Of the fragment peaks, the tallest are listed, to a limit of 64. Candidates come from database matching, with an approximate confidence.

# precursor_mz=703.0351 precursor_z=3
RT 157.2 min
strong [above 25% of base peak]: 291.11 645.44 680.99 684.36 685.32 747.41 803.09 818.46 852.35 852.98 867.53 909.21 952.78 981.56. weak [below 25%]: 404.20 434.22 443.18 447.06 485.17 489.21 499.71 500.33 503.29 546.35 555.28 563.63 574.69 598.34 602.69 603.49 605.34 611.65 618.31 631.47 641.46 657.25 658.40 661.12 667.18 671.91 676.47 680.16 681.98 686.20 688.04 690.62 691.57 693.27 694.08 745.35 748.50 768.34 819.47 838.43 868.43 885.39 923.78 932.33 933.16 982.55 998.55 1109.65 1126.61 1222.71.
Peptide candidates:
* [Carbamidomethyl]-IQDALSTVLQYAEDVLSGK (55%)
* IQD[Carbamidomethyl]ALSTVLQYAEDVLSGK (20%)
* something unlisted (25%)
Precursor neutral mass: 2106.083 Da
Peak assignments (first sequence): 909.21 is b16^2+ | 645.44 is b11^2+ | 685.32 is b6 | 852.35 is b15^2+ | 818.46 is y8 | 867.53 is b8-H2O | 952.78 is b17^2+ | 747.41 is y7 | 803.09 is b14^2+ | 680.99 is b12^2+ | 291.11 is y3 | 499.71 is b9^2+ | 998.55 is b9 | 618.31 is y6 | 686.20 is b6 isotope | 598.34 is b5 | 819.47 is y8 isotope | 885.39 is b8 | 1126.61 is b10 | 404.20 is y4 | 485.17 is b4 | 671.91 is b12-H2O^2+ | 1109.65 is y10 | 503.29 is y5 | 748.50 is y7 isotope | 1222.71 is y11 | 745.35 is b13^2+

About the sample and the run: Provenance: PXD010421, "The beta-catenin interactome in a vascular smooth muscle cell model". Sample species: Rattus norvegicus. Recorded for this sample: strain: A10 (ATCC CRL-1476); material: aortic vascular smooth muscle cells; medium: high glucose DMEM with 10% fetal bovine serum; treatment: anti-beta-catenin antibody pull-down; extract: immunoprecipitate eluate. The digesting enzyme was trypsin. Fragmentation: CID; instrument: LTQ Orbitrap Elite. Fragments were measured at unit resolution, so match them within 0.5 m/z.